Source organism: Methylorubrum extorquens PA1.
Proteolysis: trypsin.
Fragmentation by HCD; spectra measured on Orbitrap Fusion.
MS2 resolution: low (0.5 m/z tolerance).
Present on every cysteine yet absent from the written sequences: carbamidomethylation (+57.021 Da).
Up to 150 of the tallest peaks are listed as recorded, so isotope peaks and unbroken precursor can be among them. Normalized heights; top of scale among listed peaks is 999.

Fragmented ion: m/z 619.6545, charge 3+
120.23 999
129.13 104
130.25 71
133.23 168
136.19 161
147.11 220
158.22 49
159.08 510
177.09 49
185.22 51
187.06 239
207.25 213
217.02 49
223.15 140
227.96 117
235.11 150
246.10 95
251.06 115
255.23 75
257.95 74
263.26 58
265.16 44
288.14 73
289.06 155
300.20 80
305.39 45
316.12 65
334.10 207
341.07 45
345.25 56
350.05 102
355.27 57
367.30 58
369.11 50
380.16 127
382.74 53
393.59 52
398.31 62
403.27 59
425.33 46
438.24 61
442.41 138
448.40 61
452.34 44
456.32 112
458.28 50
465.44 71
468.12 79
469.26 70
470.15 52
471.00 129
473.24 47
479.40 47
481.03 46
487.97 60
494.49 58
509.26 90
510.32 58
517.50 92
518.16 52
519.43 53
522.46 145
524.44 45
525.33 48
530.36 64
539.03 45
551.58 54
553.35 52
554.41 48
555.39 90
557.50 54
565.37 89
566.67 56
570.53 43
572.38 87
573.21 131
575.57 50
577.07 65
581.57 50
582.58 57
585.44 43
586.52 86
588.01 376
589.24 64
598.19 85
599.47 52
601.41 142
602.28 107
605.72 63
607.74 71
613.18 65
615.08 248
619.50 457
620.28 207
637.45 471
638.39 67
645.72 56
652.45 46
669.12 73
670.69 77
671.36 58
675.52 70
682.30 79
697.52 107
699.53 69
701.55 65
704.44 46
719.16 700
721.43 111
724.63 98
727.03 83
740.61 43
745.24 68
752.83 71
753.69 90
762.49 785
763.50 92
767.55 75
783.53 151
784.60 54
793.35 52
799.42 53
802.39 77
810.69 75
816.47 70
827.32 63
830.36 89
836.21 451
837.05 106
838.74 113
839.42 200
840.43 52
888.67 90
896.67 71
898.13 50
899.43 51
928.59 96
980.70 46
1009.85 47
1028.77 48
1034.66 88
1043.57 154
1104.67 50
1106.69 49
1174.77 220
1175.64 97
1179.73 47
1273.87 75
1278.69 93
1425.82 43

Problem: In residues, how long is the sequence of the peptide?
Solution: Length: 16 residues.

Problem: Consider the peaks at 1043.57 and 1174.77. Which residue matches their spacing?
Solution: That is a gap of 131.20, so it matches methionine (M) (residue mass 131.04).

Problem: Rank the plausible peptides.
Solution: {"DAFSYVMDNLKDLVVK": "near certain"}

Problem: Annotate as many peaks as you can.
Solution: 120.23 = imm. F, 762.49 = y13^2, 719.16 = y12^2, 159.08 = a2, 637.45 = y11^2, 836.21 = y14^2, 588.01 = y10^2, 187.06 = b2, 147.11 = y1, 1174.77 = y10, 334.10 = b3, 136.19 = imm. Y, 1043.57 = y9, 522.46 = y9^2 or b9^2, 573.21 = y5, 129.13 = y1-H2O, 1175.64 = y10 iso1, 928.59 = y8, 246.10 = y2, 555.39 = y5-H2O, 701.55 = y6, 316.12 = b3-H2O, 345.25 = y3, 458.28 = y4

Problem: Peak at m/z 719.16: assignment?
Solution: The peak at m/z 719.16 is assigned to y12^2, which represents the last 12 residues (YVMDNLKDLVVK), charge 2+.

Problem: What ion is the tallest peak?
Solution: That peak, m/z 120.23, is imm. F: the immonium ion of phenylalanine.

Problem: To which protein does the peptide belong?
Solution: Circularly permuted type 2 ATP-grasp protein (BK022_10335, A0A1S1P613), residues 357 to 372.